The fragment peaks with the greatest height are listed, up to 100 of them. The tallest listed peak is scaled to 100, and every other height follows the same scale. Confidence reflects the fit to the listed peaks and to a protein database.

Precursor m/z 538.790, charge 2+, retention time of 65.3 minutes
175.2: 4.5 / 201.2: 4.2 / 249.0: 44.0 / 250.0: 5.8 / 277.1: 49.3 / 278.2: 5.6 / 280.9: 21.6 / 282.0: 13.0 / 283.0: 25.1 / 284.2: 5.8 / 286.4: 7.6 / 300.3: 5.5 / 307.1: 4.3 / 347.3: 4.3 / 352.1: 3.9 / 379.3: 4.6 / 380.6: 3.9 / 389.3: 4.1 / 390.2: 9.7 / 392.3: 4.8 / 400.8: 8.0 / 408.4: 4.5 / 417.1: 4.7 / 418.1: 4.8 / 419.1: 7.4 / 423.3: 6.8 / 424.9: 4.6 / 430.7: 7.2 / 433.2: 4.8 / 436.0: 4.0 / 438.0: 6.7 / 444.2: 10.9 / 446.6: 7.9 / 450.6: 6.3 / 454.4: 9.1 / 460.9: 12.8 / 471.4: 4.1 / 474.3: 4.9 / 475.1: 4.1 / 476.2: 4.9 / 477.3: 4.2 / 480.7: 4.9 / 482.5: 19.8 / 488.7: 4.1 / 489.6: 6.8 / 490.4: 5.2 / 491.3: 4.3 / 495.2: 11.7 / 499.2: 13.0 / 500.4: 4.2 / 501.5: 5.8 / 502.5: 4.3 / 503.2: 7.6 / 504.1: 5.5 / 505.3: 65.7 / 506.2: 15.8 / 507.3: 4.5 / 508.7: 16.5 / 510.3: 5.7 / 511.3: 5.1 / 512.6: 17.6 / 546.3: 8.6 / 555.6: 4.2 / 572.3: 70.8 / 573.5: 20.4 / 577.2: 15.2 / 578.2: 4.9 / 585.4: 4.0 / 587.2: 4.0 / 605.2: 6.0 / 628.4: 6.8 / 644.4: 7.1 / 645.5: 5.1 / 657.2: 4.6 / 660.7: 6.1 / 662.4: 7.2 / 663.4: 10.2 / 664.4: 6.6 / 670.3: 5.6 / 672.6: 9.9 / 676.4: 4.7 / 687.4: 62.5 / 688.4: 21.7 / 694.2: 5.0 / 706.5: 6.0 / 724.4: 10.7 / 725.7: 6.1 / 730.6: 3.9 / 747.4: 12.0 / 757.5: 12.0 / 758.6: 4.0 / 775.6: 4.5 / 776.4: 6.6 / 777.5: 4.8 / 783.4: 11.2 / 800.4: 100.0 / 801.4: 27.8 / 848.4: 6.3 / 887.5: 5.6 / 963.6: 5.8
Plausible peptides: no confident match

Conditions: The study's record names Triticum aestivum and [Pennisetum] glaucum subsp. monodii. The sample: extract: total protein, SDS-PAGE pre-fractionated, in-gel tryptic digest. The protein sample was treated with trypsin for digestion. How were the spectra acquired? On LTQ Orbitrap Elite, using CID. Low-resolution MS/MS; allow 0.5 m/z on fragment masses.